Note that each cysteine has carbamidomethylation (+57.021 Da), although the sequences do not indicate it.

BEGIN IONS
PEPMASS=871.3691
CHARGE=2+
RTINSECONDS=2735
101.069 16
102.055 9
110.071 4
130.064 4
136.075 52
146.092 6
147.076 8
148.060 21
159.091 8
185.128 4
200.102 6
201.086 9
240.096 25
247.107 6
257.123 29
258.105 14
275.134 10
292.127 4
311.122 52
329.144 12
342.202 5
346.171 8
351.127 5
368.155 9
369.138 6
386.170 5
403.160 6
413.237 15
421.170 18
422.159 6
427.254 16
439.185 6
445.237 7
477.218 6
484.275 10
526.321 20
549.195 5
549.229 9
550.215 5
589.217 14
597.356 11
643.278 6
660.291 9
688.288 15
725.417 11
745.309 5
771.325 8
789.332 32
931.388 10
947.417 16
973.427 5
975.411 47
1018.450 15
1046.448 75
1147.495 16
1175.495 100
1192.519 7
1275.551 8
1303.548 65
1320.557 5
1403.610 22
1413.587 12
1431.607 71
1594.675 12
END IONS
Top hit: SDDDRVTWAEQQYE
Certainty: almost certain, 99%
Backbone bonds with an ion: 9 of 13
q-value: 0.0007
Neutral mass: 1740.724 Da
Residues the ladder does not order: S1-R5
Fragment matches:
y1	148.060
y2	311.122
b5	589.217
b6	688.288
b7	789.332
b8	975.411
b9	1046.448
b10	1175.495
b11	1303.548
b12	1431.607
b13	1594.675
y3-H2O	421.170
y4-H2O	549.229
y4-NH3	550.215
b7-H2O	771.325
b7-H2O(2+)	386.170
b11-H2O(2+)	643.278
b12-H2O	1413.587
a6	660.291
a8	947.417
a9	1018.450
a10	1147.495
a11	1275.551
a12	1403.610
internal-AE	201.086
internal-EQ-H2O	240.096
internal-QQ	257.123
internal-EQ	258.105
internal-QY	292.127
internal-AEQ	329.144
imm. Q	101.069
imm. E	102.055
imm. Y	136.075
imm. W	159.091

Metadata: The study covers Homo sapiens and Mus musculus. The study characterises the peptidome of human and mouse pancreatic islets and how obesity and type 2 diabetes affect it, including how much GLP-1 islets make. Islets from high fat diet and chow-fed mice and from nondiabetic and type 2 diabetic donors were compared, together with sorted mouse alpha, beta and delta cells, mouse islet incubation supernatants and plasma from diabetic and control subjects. These are peptides measured without any protease digest. Tandem mass spectra were obtained on Q Exactive.